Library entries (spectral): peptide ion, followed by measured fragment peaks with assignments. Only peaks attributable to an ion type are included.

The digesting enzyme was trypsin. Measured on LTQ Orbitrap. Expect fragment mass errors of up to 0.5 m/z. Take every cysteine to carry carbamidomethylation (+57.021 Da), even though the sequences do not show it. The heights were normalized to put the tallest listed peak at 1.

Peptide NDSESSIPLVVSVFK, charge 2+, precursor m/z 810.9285
299.29 = 0.05 b3-H2O
428.26 = 0.16 b4-H2O
480.23 = 0.13 y4
620.44 = 0.05 b6
696.69 = 0.09 y13^2
715.40 = 0.24 b7-H2O
733.28 = 0.41 b7
734.38 = 0.09 b7 13C
802.13 = 0.71 precursor-H2O^2
888.63 = 1.00 y8
889.62 = 0.14 y8 13C
1001.73 = 0.15 y9
1042.66 = 0.10 b10
1043.72 = 0.06 b10 13C
1123.66 = 0.10 b11-H2O
1141.42 = 0.06 b11
1175.59 = 0.16 y11
1304.96 = 0.05 y12
1309.59 = 0.06 b13-H2O
P(correct): 99%

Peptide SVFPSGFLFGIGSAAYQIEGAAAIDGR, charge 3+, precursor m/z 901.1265
347.37 = 0.18 y3
460.55 = 0.16 y4
531.51 = 0.13 y5
602.46 = 0.09 y6
712.54 = 0.07 y8-H2O
730.54 = 0.06 y8
747.32 = 0.06 y15^2
775.53 = 0.09 y16^2
856.83 = 0.09 b17-H2O^2
860.60 = 0.07 y18^2
986.75 = 0.43 b19^2
1050.57 = 0.23 b21^2
1077.14 = 0.19 b22-H2O^2
1086.24 = 0.25 b22^2
1100.63 = 0.06 y11
1112.95 = 0.09 b23-H2O^2
1121.54 = 0.81 b23^2
1169.44 = 0.16 b24-H2O^2
1177.99 = 1.00 b24^2
1184.95 = 0.34 y24^2
1438.86 = 0.07 b15
P(correct): 99%